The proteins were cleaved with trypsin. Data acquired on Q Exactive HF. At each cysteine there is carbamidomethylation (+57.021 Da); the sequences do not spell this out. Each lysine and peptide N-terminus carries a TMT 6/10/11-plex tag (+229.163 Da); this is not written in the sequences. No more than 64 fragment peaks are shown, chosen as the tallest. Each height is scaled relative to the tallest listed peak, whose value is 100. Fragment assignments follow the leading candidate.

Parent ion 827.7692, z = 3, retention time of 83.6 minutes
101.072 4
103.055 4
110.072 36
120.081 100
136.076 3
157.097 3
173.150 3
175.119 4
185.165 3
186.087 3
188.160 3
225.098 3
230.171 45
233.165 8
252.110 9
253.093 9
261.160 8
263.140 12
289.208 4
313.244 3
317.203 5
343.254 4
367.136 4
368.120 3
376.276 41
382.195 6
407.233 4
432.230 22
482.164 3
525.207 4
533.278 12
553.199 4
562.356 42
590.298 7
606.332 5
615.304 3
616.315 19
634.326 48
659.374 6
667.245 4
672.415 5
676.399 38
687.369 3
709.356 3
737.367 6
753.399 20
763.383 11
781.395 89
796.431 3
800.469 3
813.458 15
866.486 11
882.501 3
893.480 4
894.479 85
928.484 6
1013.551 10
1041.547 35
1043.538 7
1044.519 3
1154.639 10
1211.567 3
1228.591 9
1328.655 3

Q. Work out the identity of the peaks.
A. y1 +K (376.276); y2 +W (562.356); y3 +N (676.399); y4 +H (813.458); y4 2+ (407.233); y5 +D (928.484); y8 +GQD (1228.591); b1 +S (317.203); b2 +D (432.230); b3 +T (533.278); b4 +T (634.326); b5 +F (781.395); b6 +L (894.479); b7 +F (1041.547); b8 +L (1154.639); y3-NH3 (659.374); y4-NH3 (796.431); y8-NH3 (1211.567); b4-H2O (616.315); b5-H2O (763.383); a1 (289.208); a4 (606.332); a5 (753.399); a6 (866.486); a7 (1013.551); internal-VG (157.097); internal-GQ (186.087); internal-DH-CO (225.098); internal-FL-CO (233.165); internal-HN (252.110); internal-DH (253.093); internal-FL (261.160); internal-DHN (367.136); internal-DDH (368.120); internal-DDHN (482.164); imm Q (101.072); imm H (110.072); imm F (120.081); whole tag (230.171)

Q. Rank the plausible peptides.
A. SDTTFLFLVGQDDHNWK
P(correct): 0.99